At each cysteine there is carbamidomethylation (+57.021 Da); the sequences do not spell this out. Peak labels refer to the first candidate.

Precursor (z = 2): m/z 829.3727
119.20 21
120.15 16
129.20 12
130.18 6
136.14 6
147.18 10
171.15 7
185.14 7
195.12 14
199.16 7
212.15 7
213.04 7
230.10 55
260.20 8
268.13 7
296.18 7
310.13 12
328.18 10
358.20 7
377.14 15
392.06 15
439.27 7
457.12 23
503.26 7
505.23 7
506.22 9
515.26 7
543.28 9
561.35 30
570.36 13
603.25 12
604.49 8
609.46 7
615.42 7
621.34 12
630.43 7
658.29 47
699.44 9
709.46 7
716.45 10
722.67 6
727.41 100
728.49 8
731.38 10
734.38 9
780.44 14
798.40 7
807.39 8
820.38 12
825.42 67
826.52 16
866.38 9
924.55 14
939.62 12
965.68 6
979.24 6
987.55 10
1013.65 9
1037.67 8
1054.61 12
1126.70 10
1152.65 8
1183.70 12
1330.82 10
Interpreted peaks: 147.18: y1 | 561.35: y5 | 825.42: y7 | 924.55: y8 | 1037.67: y9 | 1152.65: y10 | 230.10: b2 | 377.14: b3 | 506.22: b4 | 621.34: b5 | 734.38: b6 | 129.20: y1-H2O | 543.28: y5-H2O | 630.43: y6-H3PO4 | 727.41: y7-H3PO4 | 807.39: y7-H2O | 939.62: y9-H3PO4 | 1054.61: y10-H3PO4 | 1183.70: y11-H3PO4 | 1330.82: y12-H3PO4 | 212.15: b2-H2O | 603.25: b5-H2O | 716.45: b6-H2O | 780.44: parent-H3PO4(2+) | 820.38: parent-H2O(2+)
Best candidate: TQFEDLVPS[+79.9663]PTSEK
How sure: very likely
Elemental formula: C69H109N16O29P | Monoisotopic mass: 1656.7284 Da | Matched intensity: 54% | Bond coverage: 8 of 13 | Measured neutral mass: 1656.731 Da | Residues the ladder does not order: T1-Q2, P8-S9, P10-E13

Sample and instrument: The biological material was derived from Homo sapiens. Sample conditions: material: formalin-fixed paraffin-embedded brain tissue; clinical group: glioblastoma multiforme. For these measurements the instrument was Orbitrap Fusion Lumos. The fragment scans are low resolution (about ±0.5 m/z).